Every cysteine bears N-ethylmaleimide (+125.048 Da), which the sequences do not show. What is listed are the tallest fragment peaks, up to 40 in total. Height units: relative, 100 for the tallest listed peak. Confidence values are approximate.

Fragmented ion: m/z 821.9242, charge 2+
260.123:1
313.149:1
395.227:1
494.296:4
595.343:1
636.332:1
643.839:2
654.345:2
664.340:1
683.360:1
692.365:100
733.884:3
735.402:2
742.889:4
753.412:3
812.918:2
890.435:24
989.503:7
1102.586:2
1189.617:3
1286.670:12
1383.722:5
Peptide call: SATPPSLVPETFGPSR
Chance of being right: 0.99
Calculated mass: 1641.8362 Da
Backbone bonds with an ion: 8 of 15
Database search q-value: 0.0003
Order not fixed by the main ion series: S1-A2, P9-E10, T11-R16
Fragment annotation: 260.123: b3; 395.227: PPSL internal; 494.296: PPSLV internal; 636.332: b7-H2O; 643.839: y12²⁺; 654.345: b7; 664.340: y6; 683.360: y13-H2O²⁺; 692.365: y13²⁺; 733.884: y14-H2O²⁺; 735.402: b8-H2O; 742.889: y14²⁺; 753.412: b8; 812.918: precursor-H2O²⁺; 890.435: y8; 989.503: y9; 1102.586: y10; 1189.617: y11; 1286.670: y12; 1383.722: y13

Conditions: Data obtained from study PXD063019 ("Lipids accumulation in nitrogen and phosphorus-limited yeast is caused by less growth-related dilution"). Species in the dataset: Yarrowia lipolytica and Rhodotorula toruloides. The sample: strain: IFO0880; material: cells; method: label-free data-dependent acquisition, Orbitrap Fusion Lumos. Digest: trypsin. The technique used to fragment the peptides was HCD.